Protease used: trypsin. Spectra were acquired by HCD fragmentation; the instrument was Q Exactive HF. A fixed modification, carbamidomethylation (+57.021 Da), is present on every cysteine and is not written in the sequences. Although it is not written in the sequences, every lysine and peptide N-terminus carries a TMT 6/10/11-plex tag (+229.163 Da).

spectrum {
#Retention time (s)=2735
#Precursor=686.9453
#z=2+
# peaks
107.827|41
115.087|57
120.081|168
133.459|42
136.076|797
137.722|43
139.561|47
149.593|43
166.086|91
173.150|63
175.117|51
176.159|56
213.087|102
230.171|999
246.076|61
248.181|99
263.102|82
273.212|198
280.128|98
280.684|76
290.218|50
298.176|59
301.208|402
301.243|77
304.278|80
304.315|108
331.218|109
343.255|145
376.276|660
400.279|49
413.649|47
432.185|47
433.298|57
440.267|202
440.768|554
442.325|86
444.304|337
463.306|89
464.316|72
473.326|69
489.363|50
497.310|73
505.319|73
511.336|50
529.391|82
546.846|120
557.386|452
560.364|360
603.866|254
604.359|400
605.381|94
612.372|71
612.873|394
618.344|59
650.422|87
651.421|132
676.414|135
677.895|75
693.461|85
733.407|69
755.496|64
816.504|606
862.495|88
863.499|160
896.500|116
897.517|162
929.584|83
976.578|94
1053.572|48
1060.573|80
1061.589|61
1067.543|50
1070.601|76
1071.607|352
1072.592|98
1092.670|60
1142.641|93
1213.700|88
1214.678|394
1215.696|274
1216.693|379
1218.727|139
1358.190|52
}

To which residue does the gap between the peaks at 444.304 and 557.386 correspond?
The peaks are 113.082 apart, matching leucine or isoleucine (L/I) with residue mass 113.084.

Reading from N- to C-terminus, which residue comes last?
Lysine, symbol K.

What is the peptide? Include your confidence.
TLIPTLEK
Conf.: highly likely, 95%
Competing matches: n/a

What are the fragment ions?
tag ion = 230.17 | b_1 = 331.22 | y_1 = 376.28 | b_2 = 444.30 | y_2 = 505.32 | a_3 = 529.39 | b_3 = 557.39 | b_5 = 755.50 | y_5 = 816.50 | y_6 = 929.58